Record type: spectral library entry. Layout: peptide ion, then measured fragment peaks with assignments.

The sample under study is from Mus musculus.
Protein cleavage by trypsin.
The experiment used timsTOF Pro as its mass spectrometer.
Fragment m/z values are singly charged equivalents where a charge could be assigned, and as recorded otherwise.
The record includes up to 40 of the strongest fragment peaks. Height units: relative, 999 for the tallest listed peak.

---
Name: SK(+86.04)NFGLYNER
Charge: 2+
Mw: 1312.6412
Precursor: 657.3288
masses: [214.155, 242.151, 267.135, 302.172, 304.162, 355.230, 416.214, 417.242, 418.207, 467.255, 488.284, 536.302, 581.265, 613.321, 648.320, 694.351, 702.416, 705.391, 716.375, 751.373, 810.432, 813.448, 827.445, 831.455, 881.461, 898.438, 943.497, 960.499, 1011.473, 1012.488, 1073.584, 1083.573, 1186.669, 1191.570, 1237.586, 1286.734, 1296.716, 1297.636, 1313.649, 1314.727]
heights: [23, 28, 18, 105, 25, 20, 72, 35, 42, 38, 118, 18, 119, 27, 59, 62, 134, 32, 37, 280, 66, 27, 24, 238, 43, 209, 25, 452, 17, 415, 365, 18, 19, 29, 35, 28, 983, 60, 836, 999]
label: [null, null, null, "b2", "y2", null, "b3", null, "y3", null, null, null, "y4", null, "precursor-H2O++", "y5", null, null, null, "y6", null, null, null, null, null, "y7", null, null, null, "y8", null, null, null, null, null, null, null, null, "precursor", null]
Confidence: 90%

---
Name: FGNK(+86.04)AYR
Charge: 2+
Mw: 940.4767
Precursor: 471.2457
masses: [338.178, 369.201, 409.219, 448.744, 458.589, 462.246, 472.936, 533.272, 604.309, 623.353, 633.340, 737.392, 794.419, 805.390, 924.459, 941.485, 1249.632]
heights: [24, 21, 32, 10, 11, 29, 11, 16, 26, 45, 22, 102, 125, 35, 29, 999, 10]
label: ["y2", "y5++", "y3", null, null, "precursor-H2O++", null, "b4", "b5", "y4", null, "y5", "y6", null, null, "precursor", null]
Confidence: 90%

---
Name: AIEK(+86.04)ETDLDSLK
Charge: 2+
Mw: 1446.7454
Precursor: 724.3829
masses: [280.165, 314.173, 325.184, 344.173, 462.255, 512.282, 523.269, 528.305, 567.804, 596.833, 604.341, 623.804, 625.309, 637.320, 643.322, 657.347, 659.647, 668.312, 690.364, 696.370, 716.887, 726.372, 758.408, 770.620, 775.400, 791.422, 792.453, 851.459, 873.420, 903.454, 920.457, 952.503, 978.486, 1134.590, 1191.482, 1263.626, 1263.637, 1412.746, 1429.747, 1447.753]
heights: [13, 15, 12, 11, 23, 14, 11, 42, 17, 12, 12, 14, 23, 20, 19, 31, 11, 14, 31, 12, 19, 75, 14, 16, 12, 55, 11, 15, 19, 17, 100, 11, 14, 29, 12, 150, 37, 24, 54, 999]
label: [null, "b3", null, null, "y4", null, null, "b4", "y9++", null, null, "y10-NH3++", null, null, null, "b5", null, null, "y6", null, null, null, "b6", null, null, "y7", null, null, "b7", null, "y8", null, null, "y9", null, "y10", null, null, null, "precursor"]
Confidence: 90%

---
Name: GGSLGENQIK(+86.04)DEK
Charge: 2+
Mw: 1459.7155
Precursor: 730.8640
masses: [298.159, 354.190, 372.194, 391.178, 480.753, 483.230, 523.235, 570.318, 573.785, 605.313, 607.305, 617.342, 653.241, 672.291, 673.842, 674.328, 693.377, 718.394, 719.400, 732.884, 743.330, 744.347, 753.380, 839.400, 846.453, 856.412, 858.427, 960.497, 961.513, 962.502, 1036.505, 1070.542, 1089.534, 1128.547, 1146.564, 1259.653, 1263.692, 1443.704, 1460.724, 1463.630]
heights: [18, 22, 18, 34, 15, 23, 15, 17, 36, 162, 15, 14, 16, 16, 33, 15, 18, 44, 46, 39, 55, 17, 17, 14, 36, 51, 17, 92, 28, 18, 14, 28, 43, 17, 202, 89, 49, 208, 999, 39]
label: [null, null, null, "y3", "y7++", null, null, null, "y9++", "y4", null, null, null, null, "y11++", null, null, "y5", null, null, "b8", null, null, "b9-NH3", "y6", "b9", null, "y7", null, null, null, "b10", "y8", "y9-H2O", "y9", "y10", null, null, "precursor", null]
Confidence: 90%